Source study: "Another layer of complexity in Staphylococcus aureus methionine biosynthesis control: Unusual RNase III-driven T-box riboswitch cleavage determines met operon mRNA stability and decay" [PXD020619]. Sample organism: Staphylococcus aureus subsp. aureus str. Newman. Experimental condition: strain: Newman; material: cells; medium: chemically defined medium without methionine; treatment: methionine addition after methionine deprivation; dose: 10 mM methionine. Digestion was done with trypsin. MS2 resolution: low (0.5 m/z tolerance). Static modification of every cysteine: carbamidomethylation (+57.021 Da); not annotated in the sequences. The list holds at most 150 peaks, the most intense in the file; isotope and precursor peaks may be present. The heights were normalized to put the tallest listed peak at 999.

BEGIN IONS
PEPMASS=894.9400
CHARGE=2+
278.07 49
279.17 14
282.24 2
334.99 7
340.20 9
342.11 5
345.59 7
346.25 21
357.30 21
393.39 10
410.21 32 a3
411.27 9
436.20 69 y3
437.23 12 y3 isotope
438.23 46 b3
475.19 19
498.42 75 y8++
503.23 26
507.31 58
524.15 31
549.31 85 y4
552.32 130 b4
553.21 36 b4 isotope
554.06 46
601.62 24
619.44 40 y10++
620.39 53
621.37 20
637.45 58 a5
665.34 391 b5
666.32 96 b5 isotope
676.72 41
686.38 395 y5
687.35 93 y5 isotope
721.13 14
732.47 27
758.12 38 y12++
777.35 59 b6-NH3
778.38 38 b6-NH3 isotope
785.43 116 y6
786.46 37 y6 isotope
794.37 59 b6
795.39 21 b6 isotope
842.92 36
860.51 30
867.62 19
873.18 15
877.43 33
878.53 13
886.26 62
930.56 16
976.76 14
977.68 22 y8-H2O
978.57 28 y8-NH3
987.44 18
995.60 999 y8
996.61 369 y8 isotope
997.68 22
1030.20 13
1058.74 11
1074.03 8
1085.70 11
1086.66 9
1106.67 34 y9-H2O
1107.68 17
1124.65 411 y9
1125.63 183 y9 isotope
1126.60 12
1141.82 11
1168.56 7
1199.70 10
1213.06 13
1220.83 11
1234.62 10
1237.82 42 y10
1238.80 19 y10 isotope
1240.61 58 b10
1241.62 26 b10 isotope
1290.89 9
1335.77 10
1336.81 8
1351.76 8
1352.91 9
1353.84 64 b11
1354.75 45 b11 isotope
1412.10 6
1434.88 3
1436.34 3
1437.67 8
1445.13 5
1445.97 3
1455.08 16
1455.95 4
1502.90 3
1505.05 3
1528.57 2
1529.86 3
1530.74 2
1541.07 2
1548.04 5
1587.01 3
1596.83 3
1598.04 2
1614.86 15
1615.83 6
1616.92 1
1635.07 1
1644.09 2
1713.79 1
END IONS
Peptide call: (pyro)-QYYNIEPLVHITCR
Match probability: 99%
Mods: cyclisation to pyroglutamate on the N-terminus
Molecular formula: C81H121N21O23S
Share of listed intensity explained: 80%
Observed mass: 1787.865 Da